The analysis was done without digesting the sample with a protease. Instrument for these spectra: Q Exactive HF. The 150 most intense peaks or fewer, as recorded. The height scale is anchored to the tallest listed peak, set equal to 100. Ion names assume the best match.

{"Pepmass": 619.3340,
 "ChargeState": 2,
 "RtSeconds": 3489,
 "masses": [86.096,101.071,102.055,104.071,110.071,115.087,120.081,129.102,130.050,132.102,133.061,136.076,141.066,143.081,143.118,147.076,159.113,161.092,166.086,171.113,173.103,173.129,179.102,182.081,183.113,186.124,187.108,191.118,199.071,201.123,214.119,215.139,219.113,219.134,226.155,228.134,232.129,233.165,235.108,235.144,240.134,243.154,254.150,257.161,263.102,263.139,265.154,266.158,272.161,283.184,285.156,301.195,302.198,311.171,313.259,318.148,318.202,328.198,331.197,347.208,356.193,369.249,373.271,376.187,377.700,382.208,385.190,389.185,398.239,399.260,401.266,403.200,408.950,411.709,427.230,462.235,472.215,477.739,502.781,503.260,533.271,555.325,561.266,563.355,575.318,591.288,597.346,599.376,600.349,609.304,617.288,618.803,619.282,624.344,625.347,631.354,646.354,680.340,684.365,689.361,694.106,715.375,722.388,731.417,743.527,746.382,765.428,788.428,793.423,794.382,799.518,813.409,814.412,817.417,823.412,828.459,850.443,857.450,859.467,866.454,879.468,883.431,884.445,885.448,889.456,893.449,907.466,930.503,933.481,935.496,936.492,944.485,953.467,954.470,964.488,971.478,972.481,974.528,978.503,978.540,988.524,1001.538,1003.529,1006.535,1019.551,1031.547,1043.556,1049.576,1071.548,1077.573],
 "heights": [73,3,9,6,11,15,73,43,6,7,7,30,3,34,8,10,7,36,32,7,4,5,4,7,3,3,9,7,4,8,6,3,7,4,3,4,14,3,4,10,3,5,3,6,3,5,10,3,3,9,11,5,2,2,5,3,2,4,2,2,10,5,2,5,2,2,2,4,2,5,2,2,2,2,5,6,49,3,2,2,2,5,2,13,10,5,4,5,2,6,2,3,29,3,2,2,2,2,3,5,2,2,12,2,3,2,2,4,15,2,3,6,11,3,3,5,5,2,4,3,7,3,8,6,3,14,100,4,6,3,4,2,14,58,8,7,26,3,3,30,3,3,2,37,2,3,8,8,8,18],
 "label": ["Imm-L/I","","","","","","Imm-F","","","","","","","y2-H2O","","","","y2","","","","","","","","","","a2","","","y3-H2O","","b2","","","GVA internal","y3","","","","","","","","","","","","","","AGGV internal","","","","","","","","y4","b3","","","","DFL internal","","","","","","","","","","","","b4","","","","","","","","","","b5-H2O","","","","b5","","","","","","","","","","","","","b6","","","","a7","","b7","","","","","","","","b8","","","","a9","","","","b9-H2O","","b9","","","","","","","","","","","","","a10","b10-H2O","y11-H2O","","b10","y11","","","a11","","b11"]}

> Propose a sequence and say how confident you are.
{"FAKDFLAGGVAAA": "99%"}

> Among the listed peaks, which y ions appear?
y2, y3, y4 and y11.